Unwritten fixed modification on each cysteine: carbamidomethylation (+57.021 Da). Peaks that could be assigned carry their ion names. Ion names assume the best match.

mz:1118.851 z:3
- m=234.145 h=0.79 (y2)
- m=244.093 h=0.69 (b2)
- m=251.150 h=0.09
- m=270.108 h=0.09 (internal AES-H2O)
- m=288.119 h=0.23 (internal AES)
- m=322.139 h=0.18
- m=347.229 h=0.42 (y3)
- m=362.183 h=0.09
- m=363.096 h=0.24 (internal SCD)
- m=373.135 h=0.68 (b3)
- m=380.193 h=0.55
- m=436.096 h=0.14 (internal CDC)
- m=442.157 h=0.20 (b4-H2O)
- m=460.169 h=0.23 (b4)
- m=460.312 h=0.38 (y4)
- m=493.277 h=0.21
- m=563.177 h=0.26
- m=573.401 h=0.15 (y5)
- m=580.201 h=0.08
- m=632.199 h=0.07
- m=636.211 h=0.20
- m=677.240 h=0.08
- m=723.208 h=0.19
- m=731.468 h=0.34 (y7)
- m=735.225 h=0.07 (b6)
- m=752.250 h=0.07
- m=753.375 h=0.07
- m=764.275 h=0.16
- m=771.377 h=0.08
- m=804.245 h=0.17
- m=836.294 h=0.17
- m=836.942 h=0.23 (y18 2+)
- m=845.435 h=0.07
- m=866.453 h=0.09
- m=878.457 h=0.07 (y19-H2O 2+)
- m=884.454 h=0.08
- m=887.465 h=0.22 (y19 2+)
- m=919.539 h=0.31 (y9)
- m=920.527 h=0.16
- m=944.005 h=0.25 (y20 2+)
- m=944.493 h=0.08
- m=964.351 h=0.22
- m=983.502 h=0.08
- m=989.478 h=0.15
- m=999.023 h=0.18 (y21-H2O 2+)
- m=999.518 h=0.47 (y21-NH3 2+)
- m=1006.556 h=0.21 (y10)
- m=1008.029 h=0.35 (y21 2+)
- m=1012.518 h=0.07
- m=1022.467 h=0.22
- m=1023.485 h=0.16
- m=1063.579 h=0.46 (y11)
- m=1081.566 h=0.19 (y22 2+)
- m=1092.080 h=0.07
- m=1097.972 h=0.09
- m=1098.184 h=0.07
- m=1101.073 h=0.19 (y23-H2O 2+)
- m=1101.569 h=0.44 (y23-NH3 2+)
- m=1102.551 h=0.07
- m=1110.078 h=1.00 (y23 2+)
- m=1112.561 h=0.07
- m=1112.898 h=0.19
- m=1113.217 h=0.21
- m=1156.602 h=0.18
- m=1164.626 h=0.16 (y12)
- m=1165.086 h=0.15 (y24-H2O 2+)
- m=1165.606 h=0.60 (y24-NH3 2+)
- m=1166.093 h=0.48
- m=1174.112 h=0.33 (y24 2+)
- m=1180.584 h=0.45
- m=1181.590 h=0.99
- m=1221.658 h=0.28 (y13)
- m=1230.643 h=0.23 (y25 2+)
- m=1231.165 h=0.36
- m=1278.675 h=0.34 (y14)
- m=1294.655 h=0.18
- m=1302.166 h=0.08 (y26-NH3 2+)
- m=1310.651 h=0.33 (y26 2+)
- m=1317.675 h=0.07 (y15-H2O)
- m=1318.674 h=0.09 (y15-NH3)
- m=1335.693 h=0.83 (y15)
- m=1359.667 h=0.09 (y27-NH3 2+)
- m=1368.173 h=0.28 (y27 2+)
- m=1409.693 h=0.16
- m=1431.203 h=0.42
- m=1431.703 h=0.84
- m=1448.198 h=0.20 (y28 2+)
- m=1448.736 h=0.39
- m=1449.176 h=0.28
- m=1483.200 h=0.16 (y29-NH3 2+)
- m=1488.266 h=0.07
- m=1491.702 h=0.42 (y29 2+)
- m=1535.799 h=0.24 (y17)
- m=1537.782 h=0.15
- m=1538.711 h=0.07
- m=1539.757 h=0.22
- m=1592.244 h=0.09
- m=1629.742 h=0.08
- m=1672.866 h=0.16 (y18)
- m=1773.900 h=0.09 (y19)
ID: [Carbamyl]-EAESCDCIQGFQLTHSLGGGTGSGMGTLLISK [40%]; [Carbamyl]-EAESCDCLQGFQLTHSLGGGTGSGMGTLLISK [40%]
Observed mass: 3353.531 Da

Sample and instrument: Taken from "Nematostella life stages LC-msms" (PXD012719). The analysed material came from Nematostella vectensis. Protease used: trypsin. Acquisition details: instrument Q Exactive, fragmentation HCD.